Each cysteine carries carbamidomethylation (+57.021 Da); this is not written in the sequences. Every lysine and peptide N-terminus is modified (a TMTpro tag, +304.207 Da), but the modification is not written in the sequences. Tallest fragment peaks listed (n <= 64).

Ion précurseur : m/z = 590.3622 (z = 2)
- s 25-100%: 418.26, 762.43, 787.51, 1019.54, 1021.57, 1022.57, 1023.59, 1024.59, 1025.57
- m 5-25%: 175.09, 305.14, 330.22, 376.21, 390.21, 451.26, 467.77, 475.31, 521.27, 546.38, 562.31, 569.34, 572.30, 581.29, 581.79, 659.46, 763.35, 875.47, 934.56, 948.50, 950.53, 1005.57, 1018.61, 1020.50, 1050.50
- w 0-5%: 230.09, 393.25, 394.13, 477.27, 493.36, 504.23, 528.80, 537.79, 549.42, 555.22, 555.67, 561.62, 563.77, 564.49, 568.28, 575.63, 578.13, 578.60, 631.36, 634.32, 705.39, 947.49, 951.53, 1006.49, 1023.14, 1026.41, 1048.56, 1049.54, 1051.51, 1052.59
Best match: IGAIQFAR
Est. probability: 0.99
Mods: only the fixed ones; Chemical formula: C48[13C]7H91N13[15N]2O13; Explained intensity: 34%; Protein's organism: Streptomyces formicae; Stretches of unproven order: none
Marked peaks:
y1: 175.09
y3-17: 376.21
a1: 390.21
y3: 393.25
b1: 418.26
b2: 475.31
y4-17: 504.23
y4: 521.27
b3: 546.38
precursor-18^2: 581.29
y5: 634.32
b4: 659.46
y6: 705.39
y7: 762.43
y7 iso1: 763.35
b5: 787.51
b6: 934.56
b7: 1005.57
b7 iso1: 1006.49

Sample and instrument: Species: Streptomyces formicae. Sample details: material: whole-cell biomass; medium: SFM agar; time: 5 days growth. Digested with trypsin. Measured on Orbitrap Eclipse (CID). MS2 resolution: low (0.5 m/z tolerance).